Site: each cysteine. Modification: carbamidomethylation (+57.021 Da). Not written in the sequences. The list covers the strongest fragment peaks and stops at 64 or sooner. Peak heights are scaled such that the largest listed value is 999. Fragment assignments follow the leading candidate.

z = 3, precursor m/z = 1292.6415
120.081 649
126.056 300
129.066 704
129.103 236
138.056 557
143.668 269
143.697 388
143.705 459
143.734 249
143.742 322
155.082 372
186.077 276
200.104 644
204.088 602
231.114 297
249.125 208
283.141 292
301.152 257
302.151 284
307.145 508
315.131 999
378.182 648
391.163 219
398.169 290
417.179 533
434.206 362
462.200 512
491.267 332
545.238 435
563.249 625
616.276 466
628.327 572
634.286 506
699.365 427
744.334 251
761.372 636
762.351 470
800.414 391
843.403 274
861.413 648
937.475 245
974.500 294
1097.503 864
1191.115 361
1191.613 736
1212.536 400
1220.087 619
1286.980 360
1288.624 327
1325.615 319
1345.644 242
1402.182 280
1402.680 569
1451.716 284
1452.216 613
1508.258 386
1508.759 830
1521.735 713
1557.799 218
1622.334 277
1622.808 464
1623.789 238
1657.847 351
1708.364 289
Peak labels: 307.145: y2 +CK, 378.182: y3 +A, 491.267: y4 +I, 628.327: y5 +H, 699.365: y6 +A, 800.414: y7 +T, 937.475: y8 +H, 1097.503: y9 +C, 1212.536: y10 +D, 1325.615: y11 +L, 1521.735: y13 +PV, 761.372: y13(2+), 1220.087: y22(2+), 1288.624: y23(2+) +H, 1345.644: y24(2+) +N, 1402.182: y25(2+) +L, 1451.716: y26(2+) +V, 1508.258: y27(2+) +I, 1557.799: y28(2+) +V, 129.066: b2 +GA, 200.104: b3 +A, 315.131: b4 +D, 462.200: b5 +F, 563.249: b6 +T, 634.286: b7 +A, 762.351: b8 +Q, 861.413: b9 +V, 974.500: b10 +I, 129.103: y1-H2O, 545.238: b6-H2O, 616.276: b7-H2O, 744.334: b8-H2O, 843.403: b9-H2O, 434.206: a5, 1286.980: parent-NH3(3+), 155.082: internal-PG, 231.114: internal-FT-H2O, 249.125: internal-FT, 283.141: internal-PGQ, 301.152: internal-TAQ, 120.081: immonium F, 1402.680: y25(2+) M+1, 1452.216: y26(2+) M+1, 1508.759: y27(2+) M+1
Suggested sequence: GAADFTAQVIVLNHPGQISNGYTPVLDCHTAHIACK [secure]
PTMs: only the fixed ones
Molecular formula: C169H263N49O52S2
Intensity explained: 73%
Bond coverage: 24 of 35

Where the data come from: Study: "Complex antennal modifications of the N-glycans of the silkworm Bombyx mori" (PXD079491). The sample was taken from Bombyx mori. The study characterises the N-glycome and N-glycoproteome of the silkworm Bombyx mori larvae and pupae, including virus-susceptible and virus-resistant strains, and finds glucuronylated and phosphorylcholine-modified glycans. The deposited run is a HILIC-enriched tryptic glycopeptide sample used to identify which proteins carry these glycans. Silkworm proteins, HILIC-enriched and trypsin-digested in solution (or gel bands in-gel digested), run on an Ultimate 3000 nano-HPLC with PepMap precolumn and a Q Exactive HF by LC-MS/MS. Sample conditions: extract: HILIC glycopeptide enrichment, trypsin in-solution digest. The peptides result from digestion with trypsin. Run on Q Exactive HF, fragmented with HCD.